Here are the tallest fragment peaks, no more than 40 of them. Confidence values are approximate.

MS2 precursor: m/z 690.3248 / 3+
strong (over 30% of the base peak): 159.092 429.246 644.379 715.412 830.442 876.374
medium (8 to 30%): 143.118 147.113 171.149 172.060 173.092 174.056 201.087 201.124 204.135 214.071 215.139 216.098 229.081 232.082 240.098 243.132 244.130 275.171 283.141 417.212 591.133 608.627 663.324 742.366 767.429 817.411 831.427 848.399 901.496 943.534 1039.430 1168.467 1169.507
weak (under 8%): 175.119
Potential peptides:
  [+27.9949]-AEQEDKFYEWASKPANK: moderate, 70%
Precursor neutral mass: 2067.953 Da
Assignments:
147.113	y1
429.246	y4
644.379	y6
715.412	y7
901.496	y8
229.081	b2
876.374	b7
1039.430	b8
1168.467	b9
244.130	y2-NH3
848.399	y14-NH3++
201.087	a2
283.141	int PAN
159.092	imm W

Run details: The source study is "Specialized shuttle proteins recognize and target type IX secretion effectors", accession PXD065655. Species of origin: Flavobacterium johnsoniae. Experimental condition: strain: CJ1827 (streptomycin-resistant derivative of ATCC 17061); material: cell lysate; medium: Casitone Yeast Extract (CYE); extract: anti-GFP co-immunoprecipitation after DSSO cross-linking. Proteolysis was carried out with trypsin. The peptides were measured on Q Exactive Plus. Multiply charged fragments may be listed at their singly charged m/z, since the data were charge-deconvoluted.